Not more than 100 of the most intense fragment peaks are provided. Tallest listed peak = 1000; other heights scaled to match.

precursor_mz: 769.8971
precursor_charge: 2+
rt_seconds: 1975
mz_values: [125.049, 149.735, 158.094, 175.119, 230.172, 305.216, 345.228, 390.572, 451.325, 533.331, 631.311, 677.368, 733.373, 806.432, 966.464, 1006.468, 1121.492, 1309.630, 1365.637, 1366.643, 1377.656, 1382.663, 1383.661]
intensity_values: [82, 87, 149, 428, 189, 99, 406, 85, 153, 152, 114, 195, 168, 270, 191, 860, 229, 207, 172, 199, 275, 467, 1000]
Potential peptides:
  (+304.21)-LDSGEC(+57.02)VEGLR: almost certain, 99%
Molecular formula: C57[13C]7H108N16[15N]2O23S; Theoretical neutral mass: 1537.7731 Da; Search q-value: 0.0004; Source protein: GRB2-associated and regulator of MAPK protein (Garem1, Q3UFT3); Location: 38-48; Protein's organism: Mus musculus; Residues whose order the peaks leave open: S3-E5, V7-E8, G9-L10
Ion assignments: y1-NH3 (158.094) | y1 (175.119) | intact tag (305.216) | y3 (345.228) | b2 (533.331) | y6 (733.373) | b5 (806.432) | b6 (966.464) | y9 (1006.468) | y10 (1121.492)

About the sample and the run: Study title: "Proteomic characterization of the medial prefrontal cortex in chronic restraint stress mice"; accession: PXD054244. organism=Mus musculus. The sample: material: medial prefrontal cortex. The sample was digested using trypsin. The data come from Orbitrap Fusion Lumos.